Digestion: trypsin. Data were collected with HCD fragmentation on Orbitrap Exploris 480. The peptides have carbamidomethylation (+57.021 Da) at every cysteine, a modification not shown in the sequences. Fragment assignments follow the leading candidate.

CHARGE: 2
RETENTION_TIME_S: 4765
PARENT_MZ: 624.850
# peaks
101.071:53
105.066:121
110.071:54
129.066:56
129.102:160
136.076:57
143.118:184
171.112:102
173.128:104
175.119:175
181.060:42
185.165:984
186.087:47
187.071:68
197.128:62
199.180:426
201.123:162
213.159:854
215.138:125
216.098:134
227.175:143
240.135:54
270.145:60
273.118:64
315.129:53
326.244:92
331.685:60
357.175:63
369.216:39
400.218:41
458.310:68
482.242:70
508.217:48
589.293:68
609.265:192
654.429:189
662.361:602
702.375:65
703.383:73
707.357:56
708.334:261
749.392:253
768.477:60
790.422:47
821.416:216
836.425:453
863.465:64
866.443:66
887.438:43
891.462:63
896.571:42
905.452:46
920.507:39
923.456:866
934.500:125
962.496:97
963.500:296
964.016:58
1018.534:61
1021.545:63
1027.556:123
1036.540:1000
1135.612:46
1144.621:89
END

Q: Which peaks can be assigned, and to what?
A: 175.12 = y_1 +R, 662.36 = y_6, 331.69 = y_6++, 749.39 = y_7 +S, 836.43 = y_8 +S, 923.46 = y_9 +S, 1036.54 = y_10 +L, 1135.61 = y_11 +V, 213.16 = b_2 +LV, 326.24 = b_3 +L, 905.45 = y_9-H2O, 1018.53 = y_10-H2O, 185.17 = a_2, 173.13 = int LS-CO, 201.12 = int LS, 136.08 = Imm-Y

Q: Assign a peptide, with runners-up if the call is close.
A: LVLSSSPGGYLR (high, 99%)
Likely also present: GAGELLVTSMDR/2 at m/z 624.82, with 129.07 = b_2, 186.09 = b_3, 315.13 = b_4, 508.22 = y_4, 609.27 = y_5, 708.33 = y_6, 821.42 = y_7, 934.50 = y_8